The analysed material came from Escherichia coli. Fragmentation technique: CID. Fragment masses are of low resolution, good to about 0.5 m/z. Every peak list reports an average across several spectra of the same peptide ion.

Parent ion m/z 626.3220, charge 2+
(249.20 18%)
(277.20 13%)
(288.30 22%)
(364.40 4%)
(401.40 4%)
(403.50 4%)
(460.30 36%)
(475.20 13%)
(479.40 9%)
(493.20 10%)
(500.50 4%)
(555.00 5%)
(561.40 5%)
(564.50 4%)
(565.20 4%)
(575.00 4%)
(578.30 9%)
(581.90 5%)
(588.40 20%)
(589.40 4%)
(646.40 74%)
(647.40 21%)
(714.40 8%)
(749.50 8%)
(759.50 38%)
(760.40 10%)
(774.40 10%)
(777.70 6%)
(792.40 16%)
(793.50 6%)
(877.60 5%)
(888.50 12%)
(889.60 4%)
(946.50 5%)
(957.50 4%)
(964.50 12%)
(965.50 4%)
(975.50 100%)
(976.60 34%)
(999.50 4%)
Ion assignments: 288.30 y2, 460.30 y4, 646.40 y5, 759.50 y6, 888.50 y7, 975.50 y8, 277.20 b2, 493.20 b4, 792.40 b6, 964.50 b8, 957.50 y8-H2O, 479.40 y8-H2O 2+, 475.20 b4-H2O, 588.40 b5-H2O, 774.40 b6-H2O, 946.50 b8-H2O, 249.20 a2, 589.40 b5-H2O isotope, 647.40 y5 isotope, 760.40 y6 isotope, 793.50 b6 isotope, 889.60 y7 isotope, 965.50 b8 isotope, 976.60 y8 isotope
Rank 1: YLSELWGDLR
Confidence: 99%
Runners-up: none close
From protein: Uncharacterized protein YjiN (yjiN, P39385)
Species: Escherichia coli
Order not fixed by the main ion series: Y1-L2, G7-D8, L9-R10